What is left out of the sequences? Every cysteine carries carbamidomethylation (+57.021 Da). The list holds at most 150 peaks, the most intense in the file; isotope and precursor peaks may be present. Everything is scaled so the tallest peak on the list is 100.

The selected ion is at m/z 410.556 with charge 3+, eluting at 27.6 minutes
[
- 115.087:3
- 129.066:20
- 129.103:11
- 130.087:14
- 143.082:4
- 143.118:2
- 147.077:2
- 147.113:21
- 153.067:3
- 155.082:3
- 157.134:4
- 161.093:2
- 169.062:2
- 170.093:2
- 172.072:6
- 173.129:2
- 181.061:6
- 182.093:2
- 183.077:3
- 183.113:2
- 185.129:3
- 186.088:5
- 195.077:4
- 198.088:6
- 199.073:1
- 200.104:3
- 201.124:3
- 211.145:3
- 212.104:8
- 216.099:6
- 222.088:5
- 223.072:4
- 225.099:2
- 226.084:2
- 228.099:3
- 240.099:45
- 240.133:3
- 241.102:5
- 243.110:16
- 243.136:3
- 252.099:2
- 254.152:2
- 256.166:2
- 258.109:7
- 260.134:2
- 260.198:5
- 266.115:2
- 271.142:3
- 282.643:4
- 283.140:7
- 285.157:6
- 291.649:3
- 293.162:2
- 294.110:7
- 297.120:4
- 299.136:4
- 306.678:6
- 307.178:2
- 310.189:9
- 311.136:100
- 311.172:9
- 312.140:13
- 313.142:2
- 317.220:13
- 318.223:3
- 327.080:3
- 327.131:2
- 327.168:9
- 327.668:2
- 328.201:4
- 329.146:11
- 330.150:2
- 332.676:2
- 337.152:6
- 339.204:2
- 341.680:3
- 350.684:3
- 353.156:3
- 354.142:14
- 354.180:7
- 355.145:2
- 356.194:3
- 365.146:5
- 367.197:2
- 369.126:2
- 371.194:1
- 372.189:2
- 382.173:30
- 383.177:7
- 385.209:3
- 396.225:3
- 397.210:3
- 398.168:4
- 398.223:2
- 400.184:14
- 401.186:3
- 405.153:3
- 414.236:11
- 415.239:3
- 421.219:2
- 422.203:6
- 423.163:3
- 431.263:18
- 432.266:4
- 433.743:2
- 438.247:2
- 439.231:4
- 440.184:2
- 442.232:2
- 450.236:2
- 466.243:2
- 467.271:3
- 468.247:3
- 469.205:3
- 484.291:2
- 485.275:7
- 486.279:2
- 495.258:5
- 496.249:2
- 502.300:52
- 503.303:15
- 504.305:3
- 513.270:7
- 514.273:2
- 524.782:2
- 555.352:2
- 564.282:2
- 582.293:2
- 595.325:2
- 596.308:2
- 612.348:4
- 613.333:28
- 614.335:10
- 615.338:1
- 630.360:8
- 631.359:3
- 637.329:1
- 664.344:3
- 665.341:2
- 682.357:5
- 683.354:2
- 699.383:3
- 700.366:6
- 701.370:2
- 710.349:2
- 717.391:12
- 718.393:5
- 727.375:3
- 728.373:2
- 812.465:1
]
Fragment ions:
147.113: y1 +K
260.198: y2 +I
317.220: y3 +G
431.263: y4 +N
502.300: y5 +A
630.360: y6 +Q
717.391: y7 +S
258.109: b2 +EQ
329.146: b3 +A
400.184: b4 +A
513.270: b5 +L
129.103: y1-H2O
130.087: y1-NH3
414.236: y4-NH3
485.275: y5-NH3
613.333: y6-NH3
699.383: y7-H2O
700.366: y7-NH3
350.684: y7-NH3 2+
812.465: y8-H2O
240.099: b2-H2O
311.136: b3-H2O
382.173: b4-H2O
495.258: b5-H2O
582.293: b6-H2O
710.349: b7-H2O
372.189: a4
115.087: int. AA-CO
143.082: int. AA
157.134: int. AL-CO
172.072: int. NG
173.129: int. LS-CO
183.113: int. LS-H2O
185.129: int. AL
186.088: int. AN
198.088: int. SQ-H2O
200.104: int. QA
201.124: int. LS
216.099: int. SQ
243.110: int. ANG
256.166: int. AAL
271.142: int. QAA
285.157: int. NGI
356.194: int. ANGI
241.102: b2-H2O iso1
312.140: b3-H2O iso1
313.142: b3-H2O iso2
318.223: y3 iso1
330.150: b3 iso1
383.177: b4-H2O iso1
401.186: b4 iso1
415.239: y4-NH3 iso1
432.266: y4 iso1
486.279: y5-NH3 iso1
503.303: y5 iso1
504.305: y5 iso2
514.273: b5 iso1
614.335: y6-NH3 iso1
615.338: y6-NH3 iso2
631.359: y6 iso1
701.370: y7-NH3 iso1
718.393: y7 iso1
Assignment: EQAALSQANGIK [secure]
Modifications: none
Formula: C51H88N16O19
Explained intensity: 66%
Bonds covered: 10 of 11

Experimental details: The specimen is from Homo sapiens. For digestion, trypsin was used. Spectra were acquired by HCD fragmentation.